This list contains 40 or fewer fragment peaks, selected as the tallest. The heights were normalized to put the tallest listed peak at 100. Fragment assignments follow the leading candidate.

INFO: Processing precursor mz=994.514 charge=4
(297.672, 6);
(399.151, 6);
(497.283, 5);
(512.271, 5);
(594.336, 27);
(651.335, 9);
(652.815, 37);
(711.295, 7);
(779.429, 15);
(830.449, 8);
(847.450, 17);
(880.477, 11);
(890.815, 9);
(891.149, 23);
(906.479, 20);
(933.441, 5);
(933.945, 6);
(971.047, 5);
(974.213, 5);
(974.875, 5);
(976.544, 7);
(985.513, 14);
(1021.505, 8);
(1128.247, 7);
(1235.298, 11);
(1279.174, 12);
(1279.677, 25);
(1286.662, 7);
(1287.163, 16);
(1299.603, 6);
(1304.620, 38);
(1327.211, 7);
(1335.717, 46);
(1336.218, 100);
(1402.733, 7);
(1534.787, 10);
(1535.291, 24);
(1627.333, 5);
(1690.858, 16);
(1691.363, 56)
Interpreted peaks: 497.283: y5+, 594.336: y6+ +P, 297.672: y6++, 906.479: y9+ +PSQ, 1021.505: y10+ +D, 1304.620: y13+ +PDA, 652.815: y13++, 1286.662: y25++, 1402.733: b13+, 1279.174: b24++, 1335.717: b25++ +L, 1534.787: b29++, 1690.858: b32++ +PSQ, 1327.211: b25-NH3++, 399.151: internal-PDAD, 1279.677: b24++ isotope, 1287.163: y25++ isotope, 1336.218: b25++ isotope, 1535.291: b29++ isotope, 1691.363: b32++ isotope
Assignment: ALIGFQQAPFSELPPPIHVLQESGLPDADPSQPPGAPR as its M+1 isotope 0.55

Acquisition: The sample material stems from Mus musculus. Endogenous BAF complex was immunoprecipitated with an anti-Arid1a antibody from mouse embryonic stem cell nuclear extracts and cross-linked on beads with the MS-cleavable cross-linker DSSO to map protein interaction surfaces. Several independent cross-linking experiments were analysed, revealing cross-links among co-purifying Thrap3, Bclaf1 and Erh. Recorded for this sample: strain: mouse embryonic stem cells; material: nuclear extract; treatment: DSSO cross-linking; extract: anti-ARID1A immunoprecipitation, high-pH reversed-phase fractionated. Protease: trypsin. The mass spectrometer used was Orbitrap Fusion Lumos, with CID as the fragmentation method.